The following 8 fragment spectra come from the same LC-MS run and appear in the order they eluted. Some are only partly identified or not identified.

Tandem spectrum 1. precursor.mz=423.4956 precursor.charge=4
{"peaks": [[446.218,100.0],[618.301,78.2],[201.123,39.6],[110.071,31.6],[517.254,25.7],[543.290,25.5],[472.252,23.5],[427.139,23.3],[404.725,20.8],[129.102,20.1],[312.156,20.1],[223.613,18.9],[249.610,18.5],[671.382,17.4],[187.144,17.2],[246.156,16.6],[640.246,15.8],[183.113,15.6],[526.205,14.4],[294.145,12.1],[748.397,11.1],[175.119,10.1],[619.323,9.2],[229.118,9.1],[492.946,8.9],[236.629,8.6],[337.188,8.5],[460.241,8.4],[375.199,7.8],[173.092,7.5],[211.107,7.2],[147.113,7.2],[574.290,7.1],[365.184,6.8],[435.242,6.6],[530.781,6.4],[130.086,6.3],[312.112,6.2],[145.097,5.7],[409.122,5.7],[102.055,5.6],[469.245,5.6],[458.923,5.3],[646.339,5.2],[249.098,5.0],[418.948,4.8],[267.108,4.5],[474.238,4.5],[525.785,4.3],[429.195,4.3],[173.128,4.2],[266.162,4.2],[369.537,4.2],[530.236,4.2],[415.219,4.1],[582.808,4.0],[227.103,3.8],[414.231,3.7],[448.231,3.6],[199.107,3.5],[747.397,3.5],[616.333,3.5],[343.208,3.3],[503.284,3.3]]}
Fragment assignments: y1 = 147.113; y5 = 503.284; y10^3 = 337.188; y11^3 = 369.537; y14^3 = 492.946; b12^3 = 435.242; b13^3 = 458.923; y1-H2O = 129.102; y1-NH3 = 130.086; y6-NH3^2 = 312.156; a2 = 187.144; immonium H = 110.071
Top candidate: TIKKNPQGLAHDAAVK 90%
Bonds covered: 7 of 15
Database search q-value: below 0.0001
Order taken from the database: T1-I2, K3-N5, Q7-H11, A14-V15

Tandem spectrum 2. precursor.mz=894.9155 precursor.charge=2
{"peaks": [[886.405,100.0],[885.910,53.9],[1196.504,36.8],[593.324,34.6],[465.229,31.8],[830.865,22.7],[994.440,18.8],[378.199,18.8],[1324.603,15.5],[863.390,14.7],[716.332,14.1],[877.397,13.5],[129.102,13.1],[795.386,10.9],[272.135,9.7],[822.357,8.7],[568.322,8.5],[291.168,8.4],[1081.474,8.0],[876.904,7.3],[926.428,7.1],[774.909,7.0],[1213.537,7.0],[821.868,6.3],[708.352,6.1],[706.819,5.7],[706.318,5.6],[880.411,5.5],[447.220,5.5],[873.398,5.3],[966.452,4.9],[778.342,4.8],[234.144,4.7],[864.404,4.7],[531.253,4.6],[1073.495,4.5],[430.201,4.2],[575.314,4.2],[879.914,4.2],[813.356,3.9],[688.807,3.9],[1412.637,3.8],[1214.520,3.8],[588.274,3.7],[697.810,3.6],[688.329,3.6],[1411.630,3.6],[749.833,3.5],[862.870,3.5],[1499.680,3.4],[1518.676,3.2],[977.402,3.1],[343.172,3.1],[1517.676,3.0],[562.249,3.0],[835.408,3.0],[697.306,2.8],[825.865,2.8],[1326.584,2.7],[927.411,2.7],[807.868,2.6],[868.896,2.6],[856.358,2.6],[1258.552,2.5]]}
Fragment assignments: y2 = 234.144; y3 = 291.168; y4 = 378.199; y5 = 465.229; y6 = 593.324; y7 = 708.352; y8 = 795.386; y9 = 926.428; y10 = 1073.495; y15 = 1517.676; b2 = 272.135; b3 = 343.172; b4 = 430.201; b5 = 531.253; b6 = 588.274; b7 = 716.332; b8 = 863.390; b9 = 994.440; b10 = 1081.474; b11 = 1196.504; b12 = 1324.603; b13 = 1411.630; b13^2 = 706.318; b14^2 = 749.833; b15^2 = 778.342; b16^2 = 821.868; y1-H2O = 129.102; y5-H2O = 447.220; y6-H2O = 575.314; y15-H2O = 1499.680; y16-H2O^2 = 807.868; b9-NH3 = 977.402; b13-H2O^2 = 697.306; b13-NH3^2 = 697.810; b16-NH3^2 = 813.356; a8 = 835.408; a9 = 966.452; parent-H2O^2 = 885.910; parent-NH3^2 = 886.405; b13^2 M+1 = 706.819; b13 M+1 = 1412.637; y15 M+1 = 1518.676
Top candidate: RDASTGQFMSDKSSGSK 99%
Bonds covered: 15 of 16
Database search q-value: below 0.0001
Order taken from the database: R1-D2

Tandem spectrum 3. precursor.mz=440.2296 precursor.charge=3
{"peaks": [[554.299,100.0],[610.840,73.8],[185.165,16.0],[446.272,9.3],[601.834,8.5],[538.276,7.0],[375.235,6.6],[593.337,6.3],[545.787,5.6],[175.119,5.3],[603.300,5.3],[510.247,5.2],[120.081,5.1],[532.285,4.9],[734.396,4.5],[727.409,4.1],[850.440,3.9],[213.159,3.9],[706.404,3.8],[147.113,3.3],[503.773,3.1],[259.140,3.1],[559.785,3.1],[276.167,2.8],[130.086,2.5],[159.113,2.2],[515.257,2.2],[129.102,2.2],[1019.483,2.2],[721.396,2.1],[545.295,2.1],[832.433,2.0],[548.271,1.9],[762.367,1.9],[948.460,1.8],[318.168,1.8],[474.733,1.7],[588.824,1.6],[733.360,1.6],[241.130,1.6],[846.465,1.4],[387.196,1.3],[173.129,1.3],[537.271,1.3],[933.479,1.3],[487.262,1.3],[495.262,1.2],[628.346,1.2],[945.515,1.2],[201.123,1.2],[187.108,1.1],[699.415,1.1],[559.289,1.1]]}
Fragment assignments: y1 = 147.113; y6 = 762.367; y7 = 948.460; y7^2 = 474.733; y8 = 1019.483; y8^2 = 510.247; y9^2 = 559.785; y10^2 = 603.300; b2 = 201.123; y1-H2O = 129.102; y1-NH3 = 130.086; a2 = 173.129
Top candidate: LSVAWSRDQEK 90%
Bonds covered: 6 of 10
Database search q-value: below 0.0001
Order taken from the database: S6-E10
Probable co-eluting peptide: VLTREQFAVTR, charge 3, m/z 440.59; its peaks: y1 = 175.119; b2 = 213.159; y2 = 276.167; y3 = 375.235; y4 = 446.272; y5 = 593.337; y6 = 721.396; b6 = 727.409; y7 = 850.440; b8 = 945.515

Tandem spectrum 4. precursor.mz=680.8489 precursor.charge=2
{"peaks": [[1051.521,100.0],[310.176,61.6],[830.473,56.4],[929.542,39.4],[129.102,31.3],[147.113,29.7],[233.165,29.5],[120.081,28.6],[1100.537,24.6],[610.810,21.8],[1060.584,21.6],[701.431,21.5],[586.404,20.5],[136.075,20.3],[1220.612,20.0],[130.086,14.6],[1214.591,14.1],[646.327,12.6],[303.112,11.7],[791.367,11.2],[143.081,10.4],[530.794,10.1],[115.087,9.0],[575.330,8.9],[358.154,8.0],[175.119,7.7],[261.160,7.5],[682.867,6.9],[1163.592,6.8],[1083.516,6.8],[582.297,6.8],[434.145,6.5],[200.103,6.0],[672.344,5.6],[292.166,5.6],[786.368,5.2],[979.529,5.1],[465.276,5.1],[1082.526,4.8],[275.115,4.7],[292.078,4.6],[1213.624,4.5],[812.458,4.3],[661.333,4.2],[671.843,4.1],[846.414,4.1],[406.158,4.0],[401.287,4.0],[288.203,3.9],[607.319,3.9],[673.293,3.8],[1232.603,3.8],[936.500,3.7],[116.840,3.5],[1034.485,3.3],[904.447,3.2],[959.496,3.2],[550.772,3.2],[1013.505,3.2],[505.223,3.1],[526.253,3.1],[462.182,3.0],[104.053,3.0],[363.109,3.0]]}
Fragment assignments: y1 = 147.113; y2 = 310.176; y4 = 526.253; y6 = 786.368; y8 = 1013.505; y9 = 1100.537; y9^2 = 550.772; y10 = 1213.624; y10^2 = 607.319; b2 = 261.160; b5 = 575.330; b8 = 936.500; b9 = 1051.521; b10 = 1214.591; y1-H2O = 129.102; y1-NH3 = 130.086; y2-H2O = 292.166; y9-H2O = 1082.526; y9-NH3 = 1083.516; a2 = 233.165; parent-H2O^2 = 671.843; immonium F = 120.081; immonium Y = 136.075; parent-H2O^2 M+1 = 672.344
Top candidate: FLSARPYTDYK 99%
Bonds covered: 8 of 10
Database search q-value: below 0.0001
Order taken from the database: A4-R5, P6-Y7
Probable co-eluting peptide: AAGCMVEDGKILR, charge 2, m/z 681.85; its peaks: b2 = 143.081; y1 = 175.119; b3 = 200.103; y2 = 288.203; b4 = 303.112; y3 = 401.287; y5 = 586.404; y6 = 701.431; y7 = 830.473; y8 = 929.542; y9 = 1060.584; y10 = 1163.592; y11 = 1220.612

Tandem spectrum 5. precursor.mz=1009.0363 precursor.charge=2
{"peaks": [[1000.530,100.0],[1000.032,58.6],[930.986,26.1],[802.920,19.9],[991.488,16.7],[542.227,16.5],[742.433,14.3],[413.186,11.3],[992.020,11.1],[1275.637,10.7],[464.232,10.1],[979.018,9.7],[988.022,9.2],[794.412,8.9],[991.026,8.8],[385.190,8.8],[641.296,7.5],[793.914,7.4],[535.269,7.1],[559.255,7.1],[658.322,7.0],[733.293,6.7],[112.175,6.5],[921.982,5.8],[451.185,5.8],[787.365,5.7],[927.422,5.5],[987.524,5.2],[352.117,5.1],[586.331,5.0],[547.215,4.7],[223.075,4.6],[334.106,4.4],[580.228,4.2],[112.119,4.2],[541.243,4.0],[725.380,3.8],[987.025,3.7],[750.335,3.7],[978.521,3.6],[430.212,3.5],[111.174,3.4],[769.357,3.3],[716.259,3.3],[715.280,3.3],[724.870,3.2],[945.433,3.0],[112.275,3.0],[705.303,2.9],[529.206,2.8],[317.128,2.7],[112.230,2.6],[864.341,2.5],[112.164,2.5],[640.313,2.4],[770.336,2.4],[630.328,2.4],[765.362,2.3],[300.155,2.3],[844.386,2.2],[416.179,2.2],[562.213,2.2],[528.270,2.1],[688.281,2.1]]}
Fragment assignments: y6 = 586.331; y7 = 742.433; y14^2 = 802.920; b11 = 1275.637; b17^2 = 921.982; y14-H2O^2 = 793.914; y14-NH3^2 = 794.412; parent-H2O^2 = 1000.032; parent-NH3^2 = 1000.530; int LAD = 300.155
Top candidate: ILADYRVPMTDRGPSVAR 60%

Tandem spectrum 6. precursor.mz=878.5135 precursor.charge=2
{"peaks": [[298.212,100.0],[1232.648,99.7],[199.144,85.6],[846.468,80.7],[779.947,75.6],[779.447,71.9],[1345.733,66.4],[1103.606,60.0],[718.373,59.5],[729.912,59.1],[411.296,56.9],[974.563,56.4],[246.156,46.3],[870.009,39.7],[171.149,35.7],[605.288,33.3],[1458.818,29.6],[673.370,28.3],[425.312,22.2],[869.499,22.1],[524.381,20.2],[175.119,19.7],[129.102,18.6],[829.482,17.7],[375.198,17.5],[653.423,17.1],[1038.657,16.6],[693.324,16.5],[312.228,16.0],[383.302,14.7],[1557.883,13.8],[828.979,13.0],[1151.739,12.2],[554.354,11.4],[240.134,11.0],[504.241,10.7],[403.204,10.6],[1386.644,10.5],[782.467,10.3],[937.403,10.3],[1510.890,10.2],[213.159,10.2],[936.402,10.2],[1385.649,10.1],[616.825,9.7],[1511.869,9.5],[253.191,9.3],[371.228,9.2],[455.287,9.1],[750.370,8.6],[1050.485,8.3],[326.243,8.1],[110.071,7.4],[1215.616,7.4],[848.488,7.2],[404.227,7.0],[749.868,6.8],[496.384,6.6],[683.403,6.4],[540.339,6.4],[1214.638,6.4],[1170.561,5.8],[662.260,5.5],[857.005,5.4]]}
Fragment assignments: y1 = 175.119; y2 = 246.156; y3 = 375.198; y4 = 504.241; y5 = 605.288; y6 = 718.373; y7 = 846.468; y8 = 974.563; y9 = 1103.606; y10 = 1232.648; y10^2 = 616.825; y11 = 1345.733; y11^2 = 673.370; y12 = 1458.818; y12^2 = 729.912; y13 = 1557.883; y13^2 = 779.447; y14^2 = 828.979; b2 = 199.144; b3 = 298.212; b4 = 411.296; b5 = 524.381; b6 = 653.423; b7 = 782.467; b9 = 1038.657; b10 = 1151.739; y10-H2O = 1214.638; y10-NH3 = 1215.616; a2 = 171.149; a4 = 383.302; a5 = 496.384; parent-NH3^2 = 870.009; int VL = 213.159; int VVL = 312.228; int VLL = 326.243; int VVLL = 425.312; int VLLE = 455.287; y13^2 M+1 = 779.947; y14^2 M+1 = 829.482
Top candidate: VVVLLEEKKLTEEAR 99%
Bonds covered: 14 of 14
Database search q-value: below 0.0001
Order taken from the database: none

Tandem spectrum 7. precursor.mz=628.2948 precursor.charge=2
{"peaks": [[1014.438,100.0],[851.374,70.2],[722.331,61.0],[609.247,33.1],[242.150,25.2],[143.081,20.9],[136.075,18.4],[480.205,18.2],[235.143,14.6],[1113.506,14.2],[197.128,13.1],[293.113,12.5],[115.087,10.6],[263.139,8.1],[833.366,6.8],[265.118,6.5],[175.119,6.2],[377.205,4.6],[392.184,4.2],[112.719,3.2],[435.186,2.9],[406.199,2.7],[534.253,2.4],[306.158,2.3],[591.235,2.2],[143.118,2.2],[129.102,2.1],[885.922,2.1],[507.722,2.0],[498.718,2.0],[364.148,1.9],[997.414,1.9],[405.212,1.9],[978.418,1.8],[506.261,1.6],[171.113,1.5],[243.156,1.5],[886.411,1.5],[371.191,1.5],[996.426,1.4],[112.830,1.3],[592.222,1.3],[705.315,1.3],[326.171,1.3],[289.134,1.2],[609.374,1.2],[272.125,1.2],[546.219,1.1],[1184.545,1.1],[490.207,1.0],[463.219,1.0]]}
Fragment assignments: y1 = 175.119; y2 = 306.158; y4 = 480.205; y5 = 609.247; y6 = 722.331; y7 = 851.374; y8 = 1014.438; y8^2 = 507.722; y9 = 1113.506; y10 = 1184.545; b2 = 143.081; b3 = 242.150; b4 = 405.212; b5 = 534.253; y2-NH3 = 289.134; y5-H2O = 591.235; y5-NH3 = 592.222; y7-H2O = 833.366; y8-H2O = 996.426; y8-NH3 = 997.414; y8-H2O^2 = 498.718; a2 = 115.087; a5 = 506.261; int AV-CO = 143.118; int AV = 171.113; int VY-CO = 235.143; int VY = 263.139; int YE-CO = 265.118; int YE = 293.113; int VYE = 392.184; int YEL = 406.199; int AVYE = 463.219; immonium Y = 136.075
Top candidate: AAVYELECAMR 99%
Bonds covered: 9 of 10
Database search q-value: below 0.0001
Order taken from the database: C8-A9

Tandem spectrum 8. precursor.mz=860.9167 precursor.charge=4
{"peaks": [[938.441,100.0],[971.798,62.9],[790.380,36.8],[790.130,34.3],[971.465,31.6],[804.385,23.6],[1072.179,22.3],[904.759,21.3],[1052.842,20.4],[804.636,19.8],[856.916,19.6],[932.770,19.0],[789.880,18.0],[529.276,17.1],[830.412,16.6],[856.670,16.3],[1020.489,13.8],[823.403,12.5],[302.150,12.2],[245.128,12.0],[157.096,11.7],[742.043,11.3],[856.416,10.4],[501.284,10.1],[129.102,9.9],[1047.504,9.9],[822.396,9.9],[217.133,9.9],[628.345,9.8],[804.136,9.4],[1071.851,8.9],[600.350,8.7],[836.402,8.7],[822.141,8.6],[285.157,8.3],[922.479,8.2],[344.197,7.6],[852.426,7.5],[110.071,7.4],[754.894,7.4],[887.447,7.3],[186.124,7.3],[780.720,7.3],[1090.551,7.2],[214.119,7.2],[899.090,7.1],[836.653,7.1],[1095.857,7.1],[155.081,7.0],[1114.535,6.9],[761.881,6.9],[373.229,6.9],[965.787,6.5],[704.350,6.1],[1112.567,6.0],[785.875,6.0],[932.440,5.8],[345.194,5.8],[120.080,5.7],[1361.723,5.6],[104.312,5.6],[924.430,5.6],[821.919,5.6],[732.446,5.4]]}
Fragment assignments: y6^2 = 344.197; y14^2 = 761.881; y15^2 = 830.412; y19^3 = 704.350; y20^2 = 1112.567; y20^3 = 742.043; y22^3 = 823.403; y24^3 = 904.759; y25^3 = 938.441; y26^3 = 971.465; y27^3 = 1020.489; y28^3 = 1052.842; y29^3 = 1071.851; y29^4 = 804.136; y31^3 = 1114.535; b2 = 157.096; b4 = 285.157; b6 = 529.276; b7 = 628.345; y19-NH3^2 = 1047.504; a2 = 129.102; a6 = 501.284; a7 = 600.350; parent-H2O^4 = 856.416; parent-NH3^4 = 856.670; int GP = 155.081; int PF-CO = 217.133; int PF = 245.128; int GPF = 302.150; immonium H = 110.071; immonium F = 120.080; y29^4 M+1 = 804.385; y29^4 M+2 = 804.636; parent-NH3^4 M+1 = 856.916; y26^3 M+1 = 971.798; y29^3 M+1 = 1072.179
Top candidate: VGAGPFVTEDEDISNHLHSMGREFGATTGRPR 90%
Bonds covered: 14 of 31
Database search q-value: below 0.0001
Order taken from the database: E9-D10, E11-D12, S14-L17, S19-A26, T27-R32

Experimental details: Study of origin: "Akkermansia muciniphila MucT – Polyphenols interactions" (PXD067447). Species sampled: Akkermansia muciniphila ATCC BAA-835. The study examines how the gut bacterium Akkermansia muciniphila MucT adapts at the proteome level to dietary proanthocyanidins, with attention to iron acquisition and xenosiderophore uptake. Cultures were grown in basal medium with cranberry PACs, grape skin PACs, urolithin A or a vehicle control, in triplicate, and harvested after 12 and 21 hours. Experimental condition: strain: MucT (ATCC BAA-835); material: cells; medium: basal medium; treatment: vehicle control; time: 21 h. The sample was digested using trypsin. Fragmentation was carried out by HCD, with Orbitrap Exploris 480 as the instrument.